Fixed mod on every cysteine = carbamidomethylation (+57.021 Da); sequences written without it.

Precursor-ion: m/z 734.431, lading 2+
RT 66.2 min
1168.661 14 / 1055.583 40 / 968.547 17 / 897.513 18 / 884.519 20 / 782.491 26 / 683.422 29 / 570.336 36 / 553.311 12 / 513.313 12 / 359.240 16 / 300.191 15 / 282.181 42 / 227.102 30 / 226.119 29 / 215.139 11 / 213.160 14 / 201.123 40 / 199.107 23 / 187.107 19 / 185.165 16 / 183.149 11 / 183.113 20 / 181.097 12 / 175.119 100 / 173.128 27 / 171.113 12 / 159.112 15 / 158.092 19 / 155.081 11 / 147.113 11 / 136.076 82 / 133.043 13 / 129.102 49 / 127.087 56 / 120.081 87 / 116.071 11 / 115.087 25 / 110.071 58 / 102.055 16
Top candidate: LSVLSADVLGPLQR - very strong, 99%
Mods: none | Calculated mass: 1466.8457 Da | Matched intensity: 55% | Organism: Vicugna pacos | Neutral mass: 1466.847 Da
Fragment assignments: 127.09 is int GP-CO, 155.08 is int GP, 158.09 is y1-NH3, 159.11 is int SV-CO, 171.11 is int LG, 173.13 is a2, 175.12 is y1, 183.11 is b2-H2O, 185.17 is int VL-CO, 187.11 is int SV, 201.12 is b2, 213.16 is int VL, 282.18 is b3-H2O, 300.19 is b3, 513.31 is y4, 553.31 is y5-NH3, 570.34 is y5, 683.42 is y6, 782.49 is y7, 897.51 is y8, 968.55 is y9, 1055.58 is y10, 1168.66 is y11

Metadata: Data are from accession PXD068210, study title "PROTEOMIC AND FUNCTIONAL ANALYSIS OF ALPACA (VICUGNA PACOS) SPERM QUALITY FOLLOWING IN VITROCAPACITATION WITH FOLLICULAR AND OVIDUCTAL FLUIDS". The sample analysed here came from Vicugna pacos. Recorded for this sample: material: follicular fluid; time: preovulatory (7-9 mm follicles). Digest: trypsin. Precursors were fragmented using HCD; instrument: Q Exactive.